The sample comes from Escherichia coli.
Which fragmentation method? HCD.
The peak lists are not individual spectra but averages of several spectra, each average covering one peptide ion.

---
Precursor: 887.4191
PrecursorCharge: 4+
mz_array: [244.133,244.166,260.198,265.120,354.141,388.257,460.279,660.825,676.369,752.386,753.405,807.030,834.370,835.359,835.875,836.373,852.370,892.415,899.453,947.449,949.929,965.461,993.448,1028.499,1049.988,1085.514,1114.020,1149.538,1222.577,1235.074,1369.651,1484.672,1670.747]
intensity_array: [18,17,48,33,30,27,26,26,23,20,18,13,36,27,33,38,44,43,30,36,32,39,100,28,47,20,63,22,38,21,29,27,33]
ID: TYGSNSELLLGNAGAISDLGEDFGHEFYEAELK
ID confidence: 0.99
Molecular formula: C157H232N38O56; Monoisotopic mass: 3545.6474 Da; Cleavages seen: 20 of 32; Order not shown by the fragments: T1-Y2, G3-L8, G11-N12, G20-E21, G24-H25, Y28-E29, A30-E31, L32-K33
Fragment assignments:
y2 +LK: 260.20
y4 +AE: 460.28
y6 +YE: 752.39
y7 +F: 899.45
y8 +E: 1028.50
y10 +GH: 1222.58
y11 +F: 1369.65
y12 +D: 1484.67
y14 +GE: 1670.75
y14++: 835.88
y15++ +L: 892.42
y16++ +D: 949.93
y17++ +S: 993.45
y18++ +I: 1049.99
y19++ +A: 1085.51
y20++ +G: 1114.02
y21++ +A: 1149.54
y23++ +GN: 1235.07
b2 +TY: 265.12
b8: 852.37
b9 +L: 965.46
b8-H2O: 834.37
b8-NH3: 835.36
b9-H2O: 947.45
y14++ iso1: 836.37